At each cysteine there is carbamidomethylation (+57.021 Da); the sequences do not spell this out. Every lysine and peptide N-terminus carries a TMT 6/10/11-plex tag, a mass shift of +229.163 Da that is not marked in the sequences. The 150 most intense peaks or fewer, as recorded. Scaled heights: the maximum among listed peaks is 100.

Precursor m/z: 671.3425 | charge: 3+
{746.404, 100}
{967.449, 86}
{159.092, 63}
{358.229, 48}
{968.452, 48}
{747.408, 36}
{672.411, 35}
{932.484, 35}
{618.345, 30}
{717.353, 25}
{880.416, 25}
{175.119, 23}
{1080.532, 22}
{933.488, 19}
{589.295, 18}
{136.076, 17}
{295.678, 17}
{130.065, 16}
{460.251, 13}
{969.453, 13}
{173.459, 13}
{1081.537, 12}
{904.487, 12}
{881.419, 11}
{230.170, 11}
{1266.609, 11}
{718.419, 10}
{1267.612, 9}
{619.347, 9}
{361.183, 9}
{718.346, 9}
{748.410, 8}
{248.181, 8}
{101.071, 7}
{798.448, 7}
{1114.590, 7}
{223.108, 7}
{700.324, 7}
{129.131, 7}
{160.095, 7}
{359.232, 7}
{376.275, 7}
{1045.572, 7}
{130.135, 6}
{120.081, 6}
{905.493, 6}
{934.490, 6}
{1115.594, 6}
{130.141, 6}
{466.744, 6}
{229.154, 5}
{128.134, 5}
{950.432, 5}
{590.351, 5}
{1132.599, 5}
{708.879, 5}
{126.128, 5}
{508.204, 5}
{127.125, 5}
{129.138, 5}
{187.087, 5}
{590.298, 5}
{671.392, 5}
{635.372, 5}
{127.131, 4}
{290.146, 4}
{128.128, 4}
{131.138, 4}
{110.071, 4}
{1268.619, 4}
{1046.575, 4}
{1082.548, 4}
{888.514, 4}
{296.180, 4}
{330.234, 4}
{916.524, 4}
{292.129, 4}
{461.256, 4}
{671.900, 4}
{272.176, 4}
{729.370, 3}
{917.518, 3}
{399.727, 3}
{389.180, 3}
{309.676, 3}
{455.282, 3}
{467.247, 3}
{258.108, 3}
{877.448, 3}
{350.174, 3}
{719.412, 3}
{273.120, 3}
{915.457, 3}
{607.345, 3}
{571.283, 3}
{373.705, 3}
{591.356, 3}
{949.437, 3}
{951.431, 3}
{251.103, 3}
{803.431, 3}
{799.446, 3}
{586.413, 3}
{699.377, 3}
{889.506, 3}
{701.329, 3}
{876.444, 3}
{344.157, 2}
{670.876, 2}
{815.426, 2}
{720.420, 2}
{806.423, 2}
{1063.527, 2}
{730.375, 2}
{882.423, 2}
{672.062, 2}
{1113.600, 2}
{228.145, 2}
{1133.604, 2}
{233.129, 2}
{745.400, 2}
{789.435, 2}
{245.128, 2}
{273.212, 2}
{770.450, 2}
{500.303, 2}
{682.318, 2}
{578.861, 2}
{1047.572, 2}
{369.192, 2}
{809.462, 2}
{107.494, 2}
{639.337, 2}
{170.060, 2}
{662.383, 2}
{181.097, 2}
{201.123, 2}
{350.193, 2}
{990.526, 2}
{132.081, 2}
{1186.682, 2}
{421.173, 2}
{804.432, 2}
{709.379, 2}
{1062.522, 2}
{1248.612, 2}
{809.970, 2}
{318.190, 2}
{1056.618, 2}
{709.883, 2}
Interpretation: QPYQWLSYQEVADR
Posterior probability: 0.99
Modifications: only the fixed ones; Calculated mass: 2011.0002 Da; Matched intensity: 76%; Residues whose order the peaks leave open: none
Assigned peaks:
m/z 746.404: b4
m/z 967.449: y8
m/z 159.092: imm W
m/z 358.229: b1
m/z 968.452: y8+i
m/z 747.408: b4+i
m/z 932.484: b5
m/z 618.345: b3
m/z 717.353: y6
m/z 880.416: y7
m/z 175.119: y1
m/z 1080.532: y9
m/z 933.488: b5+i
m/z 589.295: y5
m/z 136.076: imm Y
m/z 460.251: y4
m/z 969.453: y8+2i
m/z 1081.537: y9+i
m/z 904.487: a5
m/z 881.419: y7+i
m/z 230.170: intact tag
m/z 1266.609: y10
m/z 1267.612: y10+i
m/z 619.347: b3+i
m/z 361.183: y3
m/z 748.410: b4+2i
m/z 101.071: imm Q
m/z 1114.590: b7-H2O
m/z 223.108: internal-SY-CO
m/z 700.324: y6-NH3
m/z 129.131: tag reporter
m/z 160.095: imm W+i
m/z 359.232: b1+i
m/z 1045.572: b6
m/z 130.135: tag reporter
m/z 905.493: a5+i
m/z 934.490: b5+2i
m/z 1115.594: b7-H2O+i
m/z 130.141: tag reporter
m/z 128.134: tag reporter
m/z 590.351: a3
m/z 1132.599: b7
m/z 126.128: tag reporter
m/z 508.204: internal-SYQE
m/z 127.125: tag reporter
m/z 129.138: tag reporter
m/z 590.298: y5+i
m/z 127.131: tag reporter
m/z 290.146: y2
m/z 128.128: tag reporter
m/z 131.138: tag reporter
m/z 1268.619: y10+2i
m/z 1046.575: b6+i
m/z 1082.548: y9+2i
m/z 330.234: a1
m/z 292.129: internal-YQ
m/z 461.256: y4+i
m/z 389.180: internal-PYQ
m/z 455.282: b2
m/z 258.108: internal-QE
m/z 350.174: y6-H2O^2
m/z 273.120: y2-NH3
m/z 915.457: b5-NH3
m/z 571.283: y5-H2O
m/z 591.356: a3+i
m/z 949.437: y8-H2O
m/z 251.103: internal-SY
m/z 701.329: y6-NH3+i
m/z 344.157: y3-NH3
m/z 1063.527: y9-H2O+i
m/z 882.423: y7+2i
m/z 1133.604: b7+i
m/z 1047.572: b6+2i
m/z 181.097: y3^2
m/z 201.123: internal-LS
m/z 421.173: internal-YQE
m/z 1062.522: y9-H2O
m/z 1248.612: y10-H2O

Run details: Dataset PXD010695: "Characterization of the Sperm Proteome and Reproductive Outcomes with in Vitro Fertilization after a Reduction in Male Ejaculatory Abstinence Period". The sample originates from Homo sapiens. Recorded for this sample: material: sperm from semen; clinical group: normal. Digestion of the proteins employed trypsin. Measured on Orbitrap Fusion (HCD).